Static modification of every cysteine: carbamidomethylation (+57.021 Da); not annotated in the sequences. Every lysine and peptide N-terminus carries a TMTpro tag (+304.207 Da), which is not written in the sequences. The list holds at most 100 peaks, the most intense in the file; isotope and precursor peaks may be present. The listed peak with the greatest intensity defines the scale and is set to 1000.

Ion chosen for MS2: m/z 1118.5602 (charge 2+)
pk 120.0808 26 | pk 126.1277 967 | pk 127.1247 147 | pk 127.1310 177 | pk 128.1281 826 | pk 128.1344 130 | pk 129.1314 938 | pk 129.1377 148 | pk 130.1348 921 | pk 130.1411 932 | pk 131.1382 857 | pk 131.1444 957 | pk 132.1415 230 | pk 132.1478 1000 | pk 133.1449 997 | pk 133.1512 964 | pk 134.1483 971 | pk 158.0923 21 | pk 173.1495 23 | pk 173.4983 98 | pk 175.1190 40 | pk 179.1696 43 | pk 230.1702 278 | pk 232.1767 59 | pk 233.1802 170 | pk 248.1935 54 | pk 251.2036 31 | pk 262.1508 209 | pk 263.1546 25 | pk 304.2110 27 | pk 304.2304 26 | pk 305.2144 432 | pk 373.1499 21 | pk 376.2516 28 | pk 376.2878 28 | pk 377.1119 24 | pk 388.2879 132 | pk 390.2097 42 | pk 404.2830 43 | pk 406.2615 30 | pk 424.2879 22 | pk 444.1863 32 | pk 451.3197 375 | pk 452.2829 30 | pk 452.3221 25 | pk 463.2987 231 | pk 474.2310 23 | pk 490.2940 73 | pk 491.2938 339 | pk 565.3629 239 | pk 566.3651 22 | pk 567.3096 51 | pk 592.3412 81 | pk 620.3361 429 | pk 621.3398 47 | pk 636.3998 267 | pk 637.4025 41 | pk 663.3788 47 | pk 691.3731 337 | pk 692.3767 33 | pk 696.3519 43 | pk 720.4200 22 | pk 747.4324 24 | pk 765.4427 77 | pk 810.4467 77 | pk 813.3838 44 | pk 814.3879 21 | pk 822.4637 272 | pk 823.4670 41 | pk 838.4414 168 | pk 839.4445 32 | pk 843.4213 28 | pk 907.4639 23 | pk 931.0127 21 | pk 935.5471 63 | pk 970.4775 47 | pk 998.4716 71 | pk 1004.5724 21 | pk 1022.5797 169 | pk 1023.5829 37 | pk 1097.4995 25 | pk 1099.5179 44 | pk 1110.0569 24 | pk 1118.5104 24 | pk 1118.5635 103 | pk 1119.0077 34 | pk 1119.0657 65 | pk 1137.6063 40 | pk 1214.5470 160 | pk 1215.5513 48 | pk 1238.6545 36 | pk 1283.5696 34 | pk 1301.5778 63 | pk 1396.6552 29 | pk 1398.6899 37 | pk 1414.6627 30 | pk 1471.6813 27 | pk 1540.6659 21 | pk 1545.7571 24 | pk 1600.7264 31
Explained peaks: 451.3197 y1 +K; 565.3629 y2 +N; 636.3998 y3 +A; 765.4427 y4 +E; 822.4637 y5 +G; 935.5471 y6 +L; 1022.5797 y7 +S; 1137.6063 y8 +D; 1238.6545 y9 +T; 1398.6899 y10 +C; 1545.7571 y11 +F; 491.2938 b1 +W; 620.3361 b2 +E; 691.3731 b3 +A; 838.4414 b4 +F; 998.4716 b5 +C; 1099.5179 b6 +T; 1214.5470 b7 +D; 1301.5778 b8 +S; 1414.6627 b9 +L; 1471.6813 b10 +G; 1600.7264 b11 +E; 747.4324 y4-H2O; 1004.5724 y7-H2O; 1283.5696 b8-H2O; 1396.6552 b9-H2O; 463.2987 a1; 592.3412 a2; 663.3788 a3; 810.4467 a4; 970.4775 a5; 1110.0569 precursor-NH3++; 1118.5635 precursor++; 377.1119 internal-CTD; 120.0808 F immonium; 305.2144 cleaved tag; 126.1277 reporter ion; 127.1247 reporter ion; 127.1310 reporter ion; 128.1281 reporter ion; 128.1344 reporter ion; 129.1314 reporter ion; 129.1377 reporter ion; 130.1348 reporter ion; 130.1411 reporter ion; 131.1382 reporter ion; 131.1444 reporter ion; 132.1415 reporter ion; 132.1478 reporter ion; 133.1449 reporter ion; 133.1512 reporter ion; 134.1483 reporter ion; 452.3221 y1 iso1; 566.3651 y2 iso1; 621.3398 b2 iso1; 637.4025 y3 iso1; 692.3767 b3 iso1; 823.4670 y5 iso1; 839.4445 b4 iso1; 1023.5829 y7 iso1; 1119.0657 precursor++ iso1; 1215.5513 b7 iso1
Suggested sequence: WEAFCTDSLGEANK
Assignment confidence: firm, 99%
Mods: only the fixed ones; Chemical formula: C86[13C]14H152N20[15N]4O31S; Calculated monoisotopic mass: 2235.1127 Da; Explained intensity: 89%; Protein's organism: Rattus norvegicus; Observed mass: 2235.106 Da; Stretches of unproven order: none

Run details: The sample was prepared from Rattus norvegicus. Sample details: material: whole brain. The protein sample was treated with trypsin for digestion. Peptides were fragmented with HCD and the spectra were recorded on Orbitrap Fusion.